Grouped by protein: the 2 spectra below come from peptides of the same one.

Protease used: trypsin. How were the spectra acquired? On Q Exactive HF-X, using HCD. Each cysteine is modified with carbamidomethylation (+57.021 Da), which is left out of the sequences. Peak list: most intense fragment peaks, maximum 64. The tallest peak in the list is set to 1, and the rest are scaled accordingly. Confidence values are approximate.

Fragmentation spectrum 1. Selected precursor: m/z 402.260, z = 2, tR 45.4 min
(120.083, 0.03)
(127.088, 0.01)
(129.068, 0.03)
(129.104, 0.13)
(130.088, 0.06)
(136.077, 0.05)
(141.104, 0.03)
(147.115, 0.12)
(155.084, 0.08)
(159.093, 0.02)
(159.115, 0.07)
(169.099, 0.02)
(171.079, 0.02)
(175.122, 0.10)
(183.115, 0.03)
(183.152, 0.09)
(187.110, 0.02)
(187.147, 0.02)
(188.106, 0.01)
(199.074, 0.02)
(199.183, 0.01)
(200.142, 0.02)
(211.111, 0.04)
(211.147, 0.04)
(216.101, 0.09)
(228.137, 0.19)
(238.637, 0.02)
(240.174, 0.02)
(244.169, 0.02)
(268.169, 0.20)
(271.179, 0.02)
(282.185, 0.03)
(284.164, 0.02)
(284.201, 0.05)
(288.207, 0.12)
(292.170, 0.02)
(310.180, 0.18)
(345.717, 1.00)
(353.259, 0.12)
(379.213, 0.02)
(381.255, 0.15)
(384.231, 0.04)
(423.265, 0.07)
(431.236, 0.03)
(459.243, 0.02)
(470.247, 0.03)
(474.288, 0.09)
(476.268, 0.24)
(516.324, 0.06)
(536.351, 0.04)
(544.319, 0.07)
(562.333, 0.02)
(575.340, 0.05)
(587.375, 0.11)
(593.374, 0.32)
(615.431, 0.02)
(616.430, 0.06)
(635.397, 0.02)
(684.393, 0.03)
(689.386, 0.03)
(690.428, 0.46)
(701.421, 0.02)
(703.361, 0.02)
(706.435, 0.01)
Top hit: LPGLIYK, 0.99
Interpreted peaks:
147.115 y(1)
310.180 y(2)
423.265 y(3)
536.351 y(4)
593.374 y(5)
690.428 y(6)
345.717 y(6) 2+
211.147 b(2)
268.169 b(3)
381.255 b(4)
129.104 y(1)-H2O
130.088 y(1)-NH3
292.170 y(2)-H2O
183.152 a(2)
240.174 a(3)
353.259 a(4)
127.088 internal-PG-CO
155.084 internal-PG
284.201 internal-GLI
544.319 internal-PGLIY
136.077 imm Y

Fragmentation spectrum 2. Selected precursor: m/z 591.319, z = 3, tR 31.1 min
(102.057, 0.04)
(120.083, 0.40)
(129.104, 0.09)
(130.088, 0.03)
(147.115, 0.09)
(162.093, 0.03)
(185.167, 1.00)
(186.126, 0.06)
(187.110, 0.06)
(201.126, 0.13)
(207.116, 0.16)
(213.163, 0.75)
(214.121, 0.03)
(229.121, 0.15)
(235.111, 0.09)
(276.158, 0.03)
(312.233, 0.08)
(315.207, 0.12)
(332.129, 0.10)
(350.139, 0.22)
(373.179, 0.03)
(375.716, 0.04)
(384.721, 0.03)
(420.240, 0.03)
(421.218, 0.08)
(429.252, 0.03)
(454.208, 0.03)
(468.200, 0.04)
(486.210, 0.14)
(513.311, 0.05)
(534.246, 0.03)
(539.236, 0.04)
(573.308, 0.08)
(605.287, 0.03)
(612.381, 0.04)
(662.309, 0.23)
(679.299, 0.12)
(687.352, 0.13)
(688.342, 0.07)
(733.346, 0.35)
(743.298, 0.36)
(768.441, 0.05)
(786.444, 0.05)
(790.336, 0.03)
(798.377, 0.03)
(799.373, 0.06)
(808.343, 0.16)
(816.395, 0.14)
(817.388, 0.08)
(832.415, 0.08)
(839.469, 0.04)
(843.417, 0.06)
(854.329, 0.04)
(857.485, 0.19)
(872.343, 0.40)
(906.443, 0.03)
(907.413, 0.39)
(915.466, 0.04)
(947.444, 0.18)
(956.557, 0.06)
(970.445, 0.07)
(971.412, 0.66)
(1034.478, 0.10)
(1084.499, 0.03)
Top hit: KPSTVVSSAVENGSNPAK, 0.99
Interpreted peaks:
147.115 y(1)
315.207 y(3)
429.252 y(4)
573.308 y(6)
687.352 y(7)
816.395 y(8)
915.466 y(9)
513.311 b(5)
612.381 b(6)
786.444 b(8)
857.485 b(9)
956.557 b(10)
129.104 y(1)-H2O
130.088 y(1)-NH3
201.126 y(2)-NH3
799.373 y(8)-NH3
768.441 b(8)-H2O
384.721 b(8)-H2O 2+
839.469 b(9)-H2O
420.240 b(9)-H2O 2+
102.057 imm E
Likely co-fragmented peptide: FSDVAGAEEEK/2 at m/z 591.28, with b(2) 235.111, y(2) 276.158, b(3) 350.139, y(4) 534.246, y(5) 605.287, y(6) 662.309, y(7) 733.346, y(8) 832.415, y(9) 947.444, y(10) 1034.478

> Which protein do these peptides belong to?
PBP1A family penicillin-binding protein (RAK27_17680, A0AAW9JUG9, Carnobacterium maltaromaticum).

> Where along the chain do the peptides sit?
LPGLIYK (632-638), KPSTVVSSAVENGSNPAK (655-672).

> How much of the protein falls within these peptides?
25 of its 878 residues (3%).